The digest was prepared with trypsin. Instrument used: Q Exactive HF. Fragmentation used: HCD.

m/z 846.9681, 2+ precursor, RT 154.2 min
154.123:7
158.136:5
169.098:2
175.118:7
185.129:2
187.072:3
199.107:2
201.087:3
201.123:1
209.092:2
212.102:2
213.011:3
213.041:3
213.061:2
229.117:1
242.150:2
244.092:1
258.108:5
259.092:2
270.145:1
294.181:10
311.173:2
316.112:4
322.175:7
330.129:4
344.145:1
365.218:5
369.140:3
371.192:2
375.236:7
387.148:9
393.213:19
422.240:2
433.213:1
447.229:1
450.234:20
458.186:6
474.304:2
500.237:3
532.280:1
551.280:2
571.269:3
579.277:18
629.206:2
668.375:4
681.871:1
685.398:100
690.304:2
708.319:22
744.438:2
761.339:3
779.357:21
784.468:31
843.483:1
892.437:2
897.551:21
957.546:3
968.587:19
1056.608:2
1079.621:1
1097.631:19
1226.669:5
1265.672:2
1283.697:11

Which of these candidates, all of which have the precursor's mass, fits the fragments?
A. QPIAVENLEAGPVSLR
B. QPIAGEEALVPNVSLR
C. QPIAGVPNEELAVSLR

Candidate B. The matched b and y ions number 4 for A, 10 for B and 5 for C.

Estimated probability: 0.99
Ions assigned: 685.398 -> y6, 784.468 -> y7, 708.319 -> b7-NH3, 779.357 -> b8-NH3, 897.551 -> y8, 450.234 -> b5-NH3, 393.213 -> b4-NH3, 1097.631 -> y10, 968.587 -> y9, 579.277 -> b6-NH3, 1283.697 -> y12, 387.148 -> internal-AGEE, 375.236 -> y3, 175.118 -> y1, 322.175 -> b3-NH3, 258.108 -> internal-AGE, 1226.669 -> y11, 330.129 -> internal-EEA, 316.112 -> internal-GEE, 668.375 -> y6-NH3, 187.072 -> internal-GE, 201.087 -> internal-EA, 242.150 -> internal-IAG, 371.192 -> internal-IAGE, 212.102 -> internal-PN, 892.437 -> b9-NH3, 311.173 -> internal-VPN, 209.092 -> b2-NH3, 185.129 -> internal-IA, 259.092 -> internal-EE, 1265.672 -> y12-H2O, 474.304 -> y4, 201.123 -> internal-SL, 1079.621 -> y10-H2O